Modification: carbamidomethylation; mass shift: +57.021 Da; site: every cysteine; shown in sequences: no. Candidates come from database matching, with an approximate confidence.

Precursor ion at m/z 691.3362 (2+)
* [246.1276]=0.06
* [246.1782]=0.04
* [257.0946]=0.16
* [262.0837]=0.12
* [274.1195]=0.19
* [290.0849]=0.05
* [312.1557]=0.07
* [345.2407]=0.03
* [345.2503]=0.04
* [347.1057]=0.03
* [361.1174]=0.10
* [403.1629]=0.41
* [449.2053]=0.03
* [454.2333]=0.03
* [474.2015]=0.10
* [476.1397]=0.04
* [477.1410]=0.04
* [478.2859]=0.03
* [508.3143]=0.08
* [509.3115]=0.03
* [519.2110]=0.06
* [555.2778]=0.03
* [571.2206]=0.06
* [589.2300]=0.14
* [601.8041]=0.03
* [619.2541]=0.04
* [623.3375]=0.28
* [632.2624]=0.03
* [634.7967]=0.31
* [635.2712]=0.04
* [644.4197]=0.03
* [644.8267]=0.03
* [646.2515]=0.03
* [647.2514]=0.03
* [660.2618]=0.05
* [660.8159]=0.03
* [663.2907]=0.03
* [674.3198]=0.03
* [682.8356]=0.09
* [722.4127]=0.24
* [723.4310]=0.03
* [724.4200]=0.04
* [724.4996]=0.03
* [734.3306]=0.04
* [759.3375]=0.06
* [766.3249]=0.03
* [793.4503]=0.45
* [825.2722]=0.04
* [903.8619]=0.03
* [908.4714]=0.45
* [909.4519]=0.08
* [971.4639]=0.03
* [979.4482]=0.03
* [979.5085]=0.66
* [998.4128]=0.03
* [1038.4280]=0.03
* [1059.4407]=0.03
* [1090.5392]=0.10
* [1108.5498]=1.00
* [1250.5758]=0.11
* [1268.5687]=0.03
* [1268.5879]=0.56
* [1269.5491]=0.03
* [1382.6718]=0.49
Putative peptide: LCEADAVDYVVK
Confidence: very strong, 99%
Mods: only the fixed ones | Precursor mass error: -1.2 ppm | Share of listed intensity explained: 73% | Cleavages seen: 10 of 11 | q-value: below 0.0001 | Taxon: Flavobacterium johnsoniae | Observed mass: 1380.658 Da
Identified fragments:
* [246.1276]=0.06 a2
* [246.1782]=0.04 y2
* [257.0946]=0.16 ?
* [262.0837]=0.12 ?
* [274.1195]=0.19 b2
* [290.0849]=0.05 ?
* [312.1557]=0.07 ?
* [345.2407]=0.03 ?
* [345.2503]=0.04 y3
* [347.1057]=0.03 ?
* [361.1174]=0.10 internal-CEA
* [403.1629]=0.41 b3
* [449.2053]=0.03 internal-AVDY
* [454.2333]=0.03 ?
* [474.2015]=0.10 b4
* [476.1397]=0.04 ?
* [477.1410]=0.04 ?
* [478.2859]=0.03 ?
* [508.3143]=0.08 y4
* [509.3115]=0.03 ?
* [519.2110]=0.06 ?
* [555.2778]=0.03 ?
* [571.2206]=0.06 b5-H2O
* [589.2300]=0.14 b5
* [601.8041]=0.03 ?
* [619.2541]=0.04 ?
* [623.3375]=0.28 y5
* [632.2624]=0.03 ?
* [634.7967]=0.31 y11++
* [635.2712]=0.04 ?
* [644.4197]=0.03 ?
* [644.8267]=0.03 ?
* [646.2515]=0.03 ?
* [647.2514]=0.03 ?
* [660.2618]=0.05 b6
* [660.8159]=0.03 ?
* [663.2907]=0.03 ?
* [674.3198]=0.03 ?
* [682.8356]=0.09 prec-NH3++
* [722.4127]=0.24 y6
* [723.4310]=0.03 ?
* [724.4200]=0.04 ?
* [724.4996]=0.03 ?
* [734.3306]=0.04 ?
* [759.3375]=0.06 b7
* [766.3249]=0.03 ?
* [793.4503]=0.45 y7
* [825.2722]=0.04 ?
* [903.8619]=0.03 ?
* [908.4714]=0.45 y8
* [909.4519]=0.08 ?
* [971.4639]=0.03 ?
* [979.4482]=0.03 ?
* [979.5085]=0.66 y9
* [998.4128]=0.03 ?
* [1038.4280]=0.03 ?
* [1059.4407]=0.03 ?
* [1090.5392]=0.10 y10-H2O
* [1108.5498]=1.00 y10
* [1250.5758]=0.11 y11-H2O
* [1268.5687]=0.03 ?
* [1268.5879]=0.56 y11
* [1269.5491]=0.03 ?
* [1382.6718]=0.49 ?

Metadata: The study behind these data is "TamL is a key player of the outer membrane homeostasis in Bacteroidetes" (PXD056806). organism=Flavobacterium johnsoniae. Enzymatic digestion was performed using trypsin. Data acquired on timsTOF Pro.